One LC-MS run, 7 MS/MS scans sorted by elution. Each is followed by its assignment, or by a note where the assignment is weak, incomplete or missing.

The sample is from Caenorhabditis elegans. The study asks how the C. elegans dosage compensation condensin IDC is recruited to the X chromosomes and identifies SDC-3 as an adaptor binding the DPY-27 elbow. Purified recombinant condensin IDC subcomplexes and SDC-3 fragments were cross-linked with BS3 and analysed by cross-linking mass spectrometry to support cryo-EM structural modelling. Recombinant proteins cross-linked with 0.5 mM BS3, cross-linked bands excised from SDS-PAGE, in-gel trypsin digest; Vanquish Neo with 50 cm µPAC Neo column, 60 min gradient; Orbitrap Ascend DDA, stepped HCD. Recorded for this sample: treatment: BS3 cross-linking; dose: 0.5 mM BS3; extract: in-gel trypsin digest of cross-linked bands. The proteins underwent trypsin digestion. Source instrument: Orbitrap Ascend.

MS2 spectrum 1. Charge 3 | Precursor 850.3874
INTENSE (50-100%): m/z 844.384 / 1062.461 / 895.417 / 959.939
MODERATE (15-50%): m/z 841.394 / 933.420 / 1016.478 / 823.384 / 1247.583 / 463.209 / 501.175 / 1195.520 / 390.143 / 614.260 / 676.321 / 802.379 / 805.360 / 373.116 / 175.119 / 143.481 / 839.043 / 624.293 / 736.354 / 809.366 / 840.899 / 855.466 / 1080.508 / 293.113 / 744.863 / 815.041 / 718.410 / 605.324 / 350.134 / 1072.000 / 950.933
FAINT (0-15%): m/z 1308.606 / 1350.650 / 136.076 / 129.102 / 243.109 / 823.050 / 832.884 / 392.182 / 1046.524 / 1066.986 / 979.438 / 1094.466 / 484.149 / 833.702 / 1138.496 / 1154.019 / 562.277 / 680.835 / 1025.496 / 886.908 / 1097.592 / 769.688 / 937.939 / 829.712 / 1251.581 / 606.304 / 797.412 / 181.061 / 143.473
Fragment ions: 175.119 y1 +R, 463.209 y3 +C(cam)Q, 562.277 y4 +V, 676.321 y5 +N, 805.360 y6 +E, 933.420 y7 +Q, 1062.461 y8 +E, 1247.583 y9 +K(cam), 624.293 y9^2+, 680.835 y10^2+ +L, 744.863 y11^2+ +Q, 802.379 y12^2+ +D, 895.417 y13^2+ +W, 959.939 y14^2+ +E, 1016.478 y15^2+ +L, 1080.508 y16^2+ +Q, 1154.019 y17^2+ +M(ox), 769.688 y17^3+, 243.109 b2 +QN, 390.143 b3 +M(ox), 736.354 y11-17^2+, 886.908 y13-17^2+, 950.933 y14-18^2+, 1072.000 y16-17^2+, 373.116 b3-17, 501.175 b4-17, 614.260 b5-17, 844.384 prec-18^3+
Sequence: QNM(ox)QLEWDQLK(cam)EQENVC(cam)QR
Confidence in the match: 75%
Runners-up: n/a

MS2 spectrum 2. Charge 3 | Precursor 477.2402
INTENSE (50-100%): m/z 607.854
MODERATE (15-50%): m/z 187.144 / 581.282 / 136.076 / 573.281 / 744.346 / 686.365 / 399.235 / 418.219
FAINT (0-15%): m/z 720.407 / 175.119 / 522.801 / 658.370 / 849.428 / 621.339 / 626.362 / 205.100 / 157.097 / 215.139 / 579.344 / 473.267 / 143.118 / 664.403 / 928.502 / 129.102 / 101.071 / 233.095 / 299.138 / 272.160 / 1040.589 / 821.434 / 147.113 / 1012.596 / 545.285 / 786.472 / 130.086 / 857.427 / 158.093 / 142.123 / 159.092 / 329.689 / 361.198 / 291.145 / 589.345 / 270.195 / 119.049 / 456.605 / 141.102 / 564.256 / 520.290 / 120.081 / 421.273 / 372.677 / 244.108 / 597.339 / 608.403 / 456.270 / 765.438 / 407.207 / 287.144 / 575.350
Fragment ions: no ion series assigned
Sequence: not identified

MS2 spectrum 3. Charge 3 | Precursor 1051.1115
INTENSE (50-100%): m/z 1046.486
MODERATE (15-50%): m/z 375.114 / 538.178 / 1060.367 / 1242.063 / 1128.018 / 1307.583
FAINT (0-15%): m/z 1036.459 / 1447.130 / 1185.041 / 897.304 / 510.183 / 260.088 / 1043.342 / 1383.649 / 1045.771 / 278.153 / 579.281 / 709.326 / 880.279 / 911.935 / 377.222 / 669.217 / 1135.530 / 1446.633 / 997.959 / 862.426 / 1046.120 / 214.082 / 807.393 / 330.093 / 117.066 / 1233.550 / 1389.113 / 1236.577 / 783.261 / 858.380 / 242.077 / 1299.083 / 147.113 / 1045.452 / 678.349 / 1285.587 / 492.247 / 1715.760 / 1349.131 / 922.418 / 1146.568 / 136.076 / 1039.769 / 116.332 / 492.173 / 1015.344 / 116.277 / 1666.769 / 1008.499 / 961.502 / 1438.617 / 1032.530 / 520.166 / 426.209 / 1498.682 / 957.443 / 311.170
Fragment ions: 147.113 y1 +K, 278.153 y2 +M, 377.222 y3 +V, 492.247 y4 +D, 579.281 y5 +S, 678.349 y6 +V, 807.393 y7 +E, 922.418 y8 +D, 1036.459 y9 +N, 1135.530 y10 +V, 1236.577 y11 +T, 1383.649 y12 +F, 1498.682 y13 +D, 1666.769 y15 +PA, 911.935 y16^2+ +R, 997.959 y18^2+ +GD, 1046.486 y19^2+ +P, 1128.018 y20^2+ +Y, 1185.041 y21^2+ +N, 1242.063 y22^2+ +N, 1307.583 y23^2+ +M, 1389.113 y24^2+ +Y, 1446.633 y25^2+ +D, 260.088 b2 +(cam)-SD, 375.114 b3 +D, 538.178 b4 +Y, 669.217 b5 +M, 783.261 b6 +N, 897.304 b7 +N, 1060.367 b8 +Y, 1233.550 y22-17^2+, 242.077 b2-18, 520.166 b4-18, 880.279 b7-17, 1043.342 b8-17, 117.066 a1, 510.183 a4, 426.209 int. PGDR, 136.076 imm Y, 1447.130 y25^2+ isotope
Sequence: (cam)-SDDYMNNYPGDRPADFTVNDEVSDVMK
Confidence in the match: 70%
Runners-up: n/a

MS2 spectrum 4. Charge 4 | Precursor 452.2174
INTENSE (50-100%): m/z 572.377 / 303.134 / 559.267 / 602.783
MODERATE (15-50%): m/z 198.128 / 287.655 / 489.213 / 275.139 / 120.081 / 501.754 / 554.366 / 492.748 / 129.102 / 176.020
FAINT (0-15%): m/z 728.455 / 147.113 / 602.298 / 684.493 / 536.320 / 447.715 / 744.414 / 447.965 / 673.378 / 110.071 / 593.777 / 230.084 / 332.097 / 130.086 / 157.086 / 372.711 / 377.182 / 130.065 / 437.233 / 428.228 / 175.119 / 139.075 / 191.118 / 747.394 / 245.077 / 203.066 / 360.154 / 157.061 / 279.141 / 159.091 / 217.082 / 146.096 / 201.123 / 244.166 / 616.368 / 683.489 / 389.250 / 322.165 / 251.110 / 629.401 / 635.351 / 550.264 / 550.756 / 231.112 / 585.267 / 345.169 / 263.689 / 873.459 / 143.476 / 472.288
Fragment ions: 147.113 y1 +K, 389.250 y3 +NK, 536.320 y4 +F, 673.378 y5 +H, 744.414 y6 +A, 372.711 y6^2+, 873.459 y7 +E, 437.233 y7^2+, 501.754 y8^2+ +E, 559.267 y9^2+ +D, 602.783 y10^2+ +S, 303.134 b2 +(+26)-FE, 489.213 b3 +W, 602.298 b4 +L, 129.102 y1-18, 130.086 y1-17, 428.228 y7-18^2+, 492.748 y8-18^2+, 550.264 y9-18^2+, 550.756 y9-17^2+, 593.777 y10-18^2+, 146.096 a1, 275.139 a2, 447.715 prec-18^4+, 447.965 prec-17^4+, 201.123 int. LS, 203.066 int. SD, 217.082 int. DE-28, 245.077 int. DE, 110.071 imm H, 120.081 imm F, 159.091 imm W
Sequence: (+26)-FEWLSDEEAHFNKK
Confidence in the match: 85%
Runners-up: n/a
Mods: an acetaldehyde adduct on the N-terminus
Mass error: -0.9 ppm
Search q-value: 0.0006
Taxon: Caenorhabditis elegans

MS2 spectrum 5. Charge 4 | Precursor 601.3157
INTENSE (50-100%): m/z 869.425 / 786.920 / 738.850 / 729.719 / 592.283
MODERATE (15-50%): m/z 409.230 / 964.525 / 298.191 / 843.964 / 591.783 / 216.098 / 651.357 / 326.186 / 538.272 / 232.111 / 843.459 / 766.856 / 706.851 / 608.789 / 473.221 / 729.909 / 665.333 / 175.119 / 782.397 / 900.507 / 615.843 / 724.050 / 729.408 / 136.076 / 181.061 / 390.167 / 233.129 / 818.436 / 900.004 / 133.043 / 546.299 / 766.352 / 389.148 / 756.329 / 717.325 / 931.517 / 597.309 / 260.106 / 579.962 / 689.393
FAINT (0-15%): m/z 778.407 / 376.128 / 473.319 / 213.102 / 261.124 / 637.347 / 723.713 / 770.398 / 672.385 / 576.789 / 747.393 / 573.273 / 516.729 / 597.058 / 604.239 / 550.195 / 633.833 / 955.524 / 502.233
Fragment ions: 473.319 y4, 689.393 y6 +SE, 818.436 y7 +E, 931.517 y8 +I, 615.843 y10^2+ +NK(cam), 672.385 y11^2+ +I, 729.408 y12^2+ +N, 786.920 y13^2+ +D, 843.459 y14^2+ +I, 900.004 y15^2+ +L, 964.525 y16^2+ +E, 729.719 y18^3+ +C(cam)V, 216.098 b2 +SQ, 376.128 b3 +C(cam), 604.239 b5 +VE, 717.325 b6 +L, 778.407 y13-17^2+, 955.524 y16-18^2+, 597.058 prec-17^4+, 389.148 int. C(cam)VE, 502.233 int. C(cam)VEL, 133.043 imm C(cam), 597.309 prec-17^4+ isotope, 729.909 y12^2+ isotope, 843.964 y14^2+ isotope, 900.507 y15^2+ isotope
Sequence: SQC(cam)VELIDNINK(cam)IESEGLRK
Confidence in the match: 75%
Runners-up: n/a

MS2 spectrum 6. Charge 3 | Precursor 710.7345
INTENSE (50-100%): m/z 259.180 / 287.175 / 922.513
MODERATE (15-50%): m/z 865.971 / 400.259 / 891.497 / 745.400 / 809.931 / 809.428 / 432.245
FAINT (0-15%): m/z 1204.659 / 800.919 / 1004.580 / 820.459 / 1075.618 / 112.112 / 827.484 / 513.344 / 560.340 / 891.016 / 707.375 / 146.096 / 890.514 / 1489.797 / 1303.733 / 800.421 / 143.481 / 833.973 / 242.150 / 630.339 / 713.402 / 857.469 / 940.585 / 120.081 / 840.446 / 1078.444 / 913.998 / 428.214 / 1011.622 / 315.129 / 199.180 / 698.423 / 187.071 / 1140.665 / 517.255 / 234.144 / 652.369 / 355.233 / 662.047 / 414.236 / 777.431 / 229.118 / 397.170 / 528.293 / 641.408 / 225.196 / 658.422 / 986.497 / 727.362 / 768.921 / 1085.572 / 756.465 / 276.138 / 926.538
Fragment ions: 234.144 y2 +SK, 432.245 y4 +PT, 560.340 y5 +K, 707.375 y6 +M(ox), 820.459 y7 +L, 891.497 y8 +A, 1004.580 y9 +I, 1075.618 y10 +A, 1204.659 y11 +E, 1303.733 y12 +V, 652.369 y12^2+, 1489.797 y14 +GE, 745.400 y14^2+, 809.428 y15^2+ +Q, 865.971 y16^2+ +L, 922.513 y17^2+ +I, 287.175 b2 +(+26)-FL, 400.259 b3 +I, 513.344 b4 +L, 641.408 b5 +Q, 698.423 b6 +G, 926.538 b8 +EV, 414.236 y4-18, 756.465 y7-64, 940.585 y9-64, 1011.622 y10-64, 1140.665 y11-64, 713.402 y14-64^2+, 777.431 y15-64^2+, 800.421 y15-18^2+, 800.919 y15-17^2+, 833.973 y16-64^2+, 890.514 y17-64^2+, 913.998 y17-17^2+, 146.096 a1, 259.180 a2, 187.071 int. GE, 229.118 int. EV, 242.150 int. LQ, 276.138 int. M(ox)K, 315.129 int. QGE, 355.233 int. ILQ, 428.214 int. LQGE, 120.081 imm F, 809.931 y15^2+ isotope, 891.016 y17-64^2+ isotope
Sequence: (+26)-FLILQGEVEAIALM(ox)KPTSK
Confidence in the match: 70%
Runners-up: n/a

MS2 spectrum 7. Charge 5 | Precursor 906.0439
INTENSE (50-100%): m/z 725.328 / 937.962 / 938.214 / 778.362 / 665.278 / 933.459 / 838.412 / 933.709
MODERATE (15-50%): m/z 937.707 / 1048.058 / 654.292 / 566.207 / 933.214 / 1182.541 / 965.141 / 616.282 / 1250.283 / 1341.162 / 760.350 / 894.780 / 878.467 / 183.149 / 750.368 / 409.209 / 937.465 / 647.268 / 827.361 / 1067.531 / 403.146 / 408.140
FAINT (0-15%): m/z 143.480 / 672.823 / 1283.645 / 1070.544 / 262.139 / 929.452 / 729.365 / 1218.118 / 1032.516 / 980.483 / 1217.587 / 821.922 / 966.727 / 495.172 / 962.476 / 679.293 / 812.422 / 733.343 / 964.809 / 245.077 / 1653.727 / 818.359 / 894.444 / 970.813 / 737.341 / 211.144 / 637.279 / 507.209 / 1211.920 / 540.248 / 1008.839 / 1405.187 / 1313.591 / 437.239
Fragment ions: 262.139 y2 +DK, 409.209 y3 +F, 540.248 y4 +M, 654.292 y5 +N, 725.328 y6 +A, 838.412 y7 +L, 1182.541 y10 +DQT, 1313.591 y11 +M, 1653.727 y14 +PNE, 827.361 y14^2+, 1217.587 y32^3+, 403.146 b4, 566.207 b5 +Y, 665.278 b6 +V, 778.362 b7 +L, 818.359 y14-18^2+, 647.268 b6-18, 760.350 b7-18, 637.279 a6, 750.368 a7, 408.140 int. DEY, 437.239 int. PPLE, 495.172 int. SDEY, 507.209 int. DEYV
Sequence: ASDEYVLPPLEANDLDEHLIGKLPIEPNEMDQTLANMFDK with an M+1 precursor
Confidence in the match: 85%
Runners-up: n/a
Mods: none
Chemical formula: C199H310N48O68S2
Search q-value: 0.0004
Taxon: Caenorhabditis elegans